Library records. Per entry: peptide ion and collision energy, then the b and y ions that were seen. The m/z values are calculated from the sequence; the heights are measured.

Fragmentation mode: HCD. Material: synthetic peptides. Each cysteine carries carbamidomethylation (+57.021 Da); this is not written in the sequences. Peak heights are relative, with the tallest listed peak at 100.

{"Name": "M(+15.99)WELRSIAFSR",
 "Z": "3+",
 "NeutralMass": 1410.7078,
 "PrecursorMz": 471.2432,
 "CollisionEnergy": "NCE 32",
 "mzs": [175.119,240.632,262.151,334.122,366.679,409.219,418.741,463.165,475.283,480.257,539.804,593.341,632.844,680.373],
 "intensities": [12,1,7,4,2,17,9,3,64,39,100,6,52,13],
 "annotation": ["y1+","y4++","y2+","b2+","b5++","y3+","y7++","b3+","y8++","y4+","y9++","y5+","y10++","y6+"]}

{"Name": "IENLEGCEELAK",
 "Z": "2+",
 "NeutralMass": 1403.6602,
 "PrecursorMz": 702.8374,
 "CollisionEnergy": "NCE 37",
 "mzs": [147.113,218.150,243.134,331.234,357.177,460.277,468.211,470.261,589.319,749.350,806.371,935.414,945.398,1048.498,1162.541,1291.583],
 "intensities": [21,26,100,32,75,26,3,5,15,13,87,62,5,21,24,9],
 "annotation": ["y1+","y2+","b2+","y3+","b3+","y4+","y8++","b4+","y5+","y6+","y7+","y8+","b8+","y9+","y10+","y11+"]}

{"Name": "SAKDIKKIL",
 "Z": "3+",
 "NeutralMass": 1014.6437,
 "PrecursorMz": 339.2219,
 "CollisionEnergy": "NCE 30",
 "mzs": [132.102,159.076,187.144,245.186,251.192,287.171,307.734,373.281,386.240,402.198,429.295,442.782,464.813,501.376,515.282,729.487],
 "intensities": [40,17,5,9,4,15,44,33,6,100,11,10,10,68,7,6],
 "annotation": ["y1+","b2+","y3++","y2+","y4++","b3+","y5++","y3+","b7++","b4+","y7++","b8++","y8++","y4+","b5+","y6+"]}

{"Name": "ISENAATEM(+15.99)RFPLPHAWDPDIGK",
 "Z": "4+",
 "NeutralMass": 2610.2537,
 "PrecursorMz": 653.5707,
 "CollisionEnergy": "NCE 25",
 "mzs": [147.113,201.123,204.134,317.218,330.166,444.209,515.246,529.298,568.280,570.947,586.283,594.626,599.303,642.317,676.000,699.679,723.358,738.861,746.883,761.372,804.386,830.404,833.397,855.917,901.441,1013.496,1148.029,1249.592],
 "intensities": [4,32,4,13,2,2,3,25,9,2,4,2,6,7,10,29,16,2,2,31,66,3,100,2,7,3,3,2],
 "annotation": ["y1+","b2+","y2+","y3+","b3+","b4+","b5+","y5+","y10++","b15+++","b6+","b16+++","y15+++","y16+++","y17+++","y18+++","y19+++","b13++","y13++","y20+++","y21+++","y7+","y22+++","b15++","y8+","y17++","b20++","y22++"]}

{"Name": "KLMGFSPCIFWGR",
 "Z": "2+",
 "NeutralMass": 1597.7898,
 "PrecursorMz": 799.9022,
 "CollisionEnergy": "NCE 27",
 "mzs": [175.119,232.140,242.186,373.227,418.220,430.248,468.231,565.288,577.317,664.349,678.372,679.313,735.855,838.403,935.456,1022.488,1034.516,1169.556,1181.585,1226.578,1357.618,1367.664,1424.685,1470.702],
 "intensities": [7,11,20,19,11,7,7,19,24,33,4,12,2,3,84,74,5,21,9,72,100,7,2,33],
 "annotation": ["y1+","y2+","b2+","b3+","y3+","b4+","y7++","y4+","b5+","b6+","y5+","y11++","y12++","y6+","y7+","y8+","b9+","y9+","b10+","y10+","y11+","b11+","b12+","y12+"]}

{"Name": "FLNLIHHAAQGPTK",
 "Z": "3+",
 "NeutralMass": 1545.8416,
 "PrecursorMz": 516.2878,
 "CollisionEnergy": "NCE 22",
 "mzs": [261.160,375.203,405.217,438.248,473.746,488.287,530.293,586.830,601.330,643.852,672.367,700.394,809.426,946.485],
 "intensities": [12,3,3,1,7,2,11,9,2,100,2,18,3,2],
 "annotation": ["b2+","b3+","y8++","b7++","y9++","b4+","y5+","y11++","y6+","y12++","y7+","y13++","y8+","y9+"]}